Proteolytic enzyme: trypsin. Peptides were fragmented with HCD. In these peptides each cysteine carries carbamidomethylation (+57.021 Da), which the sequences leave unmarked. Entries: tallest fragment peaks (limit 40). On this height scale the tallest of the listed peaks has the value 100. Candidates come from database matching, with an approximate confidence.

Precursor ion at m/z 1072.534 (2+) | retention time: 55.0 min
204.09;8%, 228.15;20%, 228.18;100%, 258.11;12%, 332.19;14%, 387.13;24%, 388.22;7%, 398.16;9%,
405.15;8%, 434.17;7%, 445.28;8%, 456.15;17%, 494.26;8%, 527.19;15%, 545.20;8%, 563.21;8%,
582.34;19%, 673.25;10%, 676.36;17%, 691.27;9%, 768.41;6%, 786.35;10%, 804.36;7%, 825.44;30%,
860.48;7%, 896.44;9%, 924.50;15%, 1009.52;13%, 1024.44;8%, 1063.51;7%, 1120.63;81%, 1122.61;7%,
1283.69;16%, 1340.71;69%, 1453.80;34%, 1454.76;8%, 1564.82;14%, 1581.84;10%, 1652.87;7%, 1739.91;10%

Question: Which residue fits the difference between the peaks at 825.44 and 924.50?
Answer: The peaks are 99.06 apart, matching valine (V) with residue mass 99.07.

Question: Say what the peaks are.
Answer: b3 at 258.11, y3 at 332.19, b4-18 at 387.13, b4 at 405.15, M[Oxidation]SAQ internal at 434.17, y4 at 445.28, b6-18 at 545.20, b6 at 563.21, y5 at 582.34, b7-18 at 673.25, PVVGWH internal at 676.36, b7 at 691.27, y6 at 768.41, b8-18 at 786.35, b8 at 804.36, y7 at 825.44, y8 at 924.50, b10 at 1024.44, y10 at 1120.63, y11 at 1283.69, y12 at 1340.71, y13 at 1453.80, y14-17 at 1564.82, y14 at 1581.84, y15 at 1652.87, y16 at 1739.91

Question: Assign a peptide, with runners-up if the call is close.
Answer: EGAM[Oxidation]SAQLGYPVVGWHIANK
ID confidence: 99%

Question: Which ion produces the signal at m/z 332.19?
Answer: The ion observed at m/z 332.19 is y3. It represents the last 3 residues (ANK), charge 1+.

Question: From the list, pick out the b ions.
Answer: b3, b4, b6, b7, b8 and b10.